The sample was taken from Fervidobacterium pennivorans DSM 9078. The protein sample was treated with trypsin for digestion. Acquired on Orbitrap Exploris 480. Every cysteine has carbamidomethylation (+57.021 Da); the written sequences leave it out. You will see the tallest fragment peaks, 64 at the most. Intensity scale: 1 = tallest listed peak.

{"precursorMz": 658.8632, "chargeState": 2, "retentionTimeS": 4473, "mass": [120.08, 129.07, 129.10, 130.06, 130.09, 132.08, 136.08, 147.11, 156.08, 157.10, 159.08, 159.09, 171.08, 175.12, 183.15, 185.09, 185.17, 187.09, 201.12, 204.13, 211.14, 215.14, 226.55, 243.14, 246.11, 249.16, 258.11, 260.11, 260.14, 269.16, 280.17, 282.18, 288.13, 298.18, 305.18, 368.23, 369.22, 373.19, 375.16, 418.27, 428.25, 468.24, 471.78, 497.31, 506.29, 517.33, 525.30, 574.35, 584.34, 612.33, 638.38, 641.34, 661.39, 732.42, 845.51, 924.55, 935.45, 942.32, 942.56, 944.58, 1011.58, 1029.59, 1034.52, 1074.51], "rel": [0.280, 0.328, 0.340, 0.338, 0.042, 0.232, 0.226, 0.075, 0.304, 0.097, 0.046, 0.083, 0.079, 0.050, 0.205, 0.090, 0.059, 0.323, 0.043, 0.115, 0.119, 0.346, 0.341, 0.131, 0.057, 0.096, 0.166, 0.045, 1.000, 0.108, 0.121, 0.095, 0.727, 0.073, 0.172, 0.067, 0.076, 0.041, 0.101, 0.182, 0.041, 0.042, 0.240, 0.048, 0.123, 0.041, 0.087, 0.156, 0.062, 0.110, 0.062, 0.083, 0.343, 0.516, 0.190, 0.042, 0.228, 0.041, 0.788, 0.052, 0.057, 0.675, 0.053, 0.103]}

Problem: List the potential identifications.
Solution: TWSPLASGVLTGK
Probability: 99%

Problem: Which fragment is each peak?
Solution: 129.10 is y_1-H2O; 130.09 is y_1-NH3; 147.11 is y_1; 157.10 is GV internal; 159.08 is AS internal; 159.09 is Imm-W; 183.15 is PL-CO internal; 185.09 is SP internal; 204.13 is y_2; 211.14 is PL internal; 215.14 is LT internal; 260.14 is a_2; 280.17 is SPL-H2O internal; 282.18 is PLA internal; 288.13 is b_2; 298.18 is SPL internal; 305.18 is y_3; 369.22 is SPLA internal; 375.16 is b_3; 418.27 is y_4; 471.78 is y_10(2+); 506.29 is y_11-H2O(2+); 517.33 is y_5; 525.30 is PLASGV internal; 574.35 is y_6; 661.39 is y_7; 732.42 is y_8; 845.51 is y_9; 924.55 is y_10-H2O; 942.56 is y_10; 1011.58 is y_11-H2O; 1029.59 is y_11